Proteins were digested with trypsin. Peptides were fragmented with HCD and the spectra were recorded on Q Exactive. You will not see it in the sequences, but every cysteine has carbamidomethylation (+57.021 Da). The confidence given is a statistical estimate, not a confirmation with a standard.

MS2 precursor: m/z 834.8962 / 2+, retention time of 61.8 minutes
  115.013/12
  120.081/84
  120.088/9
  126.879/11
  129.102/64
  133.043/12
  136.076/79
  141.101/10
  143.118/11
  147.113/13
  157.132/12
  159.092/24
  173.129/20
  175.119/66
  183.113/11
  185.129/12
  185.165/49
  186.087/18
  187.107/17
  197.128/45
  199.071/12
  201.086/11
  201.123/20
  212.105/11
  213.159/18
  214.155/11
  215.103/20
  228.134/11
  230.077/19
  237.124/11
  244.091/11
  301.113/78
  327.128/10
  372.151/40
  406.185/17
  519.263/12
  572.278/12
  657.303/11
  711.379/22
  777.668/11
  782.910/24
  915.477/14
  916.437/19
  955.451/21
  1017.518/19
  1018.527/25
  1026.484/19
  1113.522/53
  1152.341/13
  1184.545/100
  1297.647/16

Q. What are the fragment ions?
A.
y1 +R: 175.119
y3 +AC: 406.185
y4 +I: 519.263
y7 +CLY: 955.451
y8 +A: 1026.484
y9 +S: 1113.522
y10 +A: 1184.545
y11 +I: 1297.647
b2 +AN: 186.087
b3 +D: 301.113
b4 +A: 372.151
AI-28 internal: 157.132
AI internal: 185.129
ND internal: 230.077
imm(C(cam)): 133.043
imm(Y): 136.076

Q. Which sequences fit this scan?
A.
1) ANDAIASACLYIACR - 99%